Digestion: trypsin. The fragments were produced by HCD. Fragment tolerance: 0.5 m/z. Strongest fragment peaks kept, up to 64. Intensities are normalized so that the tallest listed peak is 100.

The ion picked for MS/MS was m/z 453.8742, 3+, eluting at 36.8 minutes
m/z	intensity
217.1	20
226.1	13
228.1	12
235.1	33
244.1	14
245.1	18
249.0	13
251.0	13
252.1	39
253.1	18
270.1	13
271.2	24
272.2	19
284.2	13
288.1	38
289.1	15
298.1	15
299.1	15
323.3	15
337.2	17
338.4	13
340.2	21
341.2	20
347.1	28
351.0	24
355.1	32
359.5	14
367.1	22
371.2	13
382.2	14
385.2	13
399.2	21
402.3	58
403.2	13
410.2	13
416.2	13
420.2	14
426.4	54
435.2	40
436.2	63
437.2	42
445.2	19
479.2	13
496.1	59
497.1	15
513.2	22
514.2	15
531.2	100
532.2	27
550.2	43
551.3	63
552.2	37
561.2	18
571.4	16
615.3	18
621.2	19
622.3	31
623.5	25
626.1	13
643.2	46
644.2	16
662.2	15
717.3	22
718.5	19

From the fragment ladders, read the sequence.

Neutral mass 1358.601 Da (precursor m/z 453.8742, 3+).

y series from the C-terminal end, starting value H2O + H+ (19.018):
y2 288.1: +269.1 = a gap, perhaps L/I + R
y3 402.3: +114.2 = N
y4 531.2: +128.9 = E
y5 717.3: +186.1 = W
Mass difference, last y ion to MH+: 642.3 = an open gap

The b ions, taken from the N-terminus, build up from a proton (1.007):
b2 252.1: +251.1 = a gap, perhaps H + N
b3 367.1: +115.0 = D
b4 496.1: +129.0 = E
b5 643.2: +147.1 = F

That gives [gap 251.1]DEFWEN[gap 269.1]; these steps do not settle the rest.

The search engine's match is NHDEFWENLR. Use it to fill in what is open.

NH accounts for the 251.1 gap (calc. 251.102).
LR accounts for the 269.1 gap (calc. 269.185).
Calculated mass 1358.600 Da; observed 1358.601 Da.

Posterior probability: 99%
Assigned peaks: y2 +LR (288.1) | y3 +N (402.3) | y4 +E (531.2) | y5 +W (717.3) | b2 +NH (252.1) | b3 +D (367.1) | b4 +E (496.1) | b5 +F (643.2) | y2-H2O (270.1) | y3-NH3 (385.2) | y4-H2O (513.2) | y3 iso1 (403.2) | y4 iso1 (532.2) | b5 iso1 (644.2)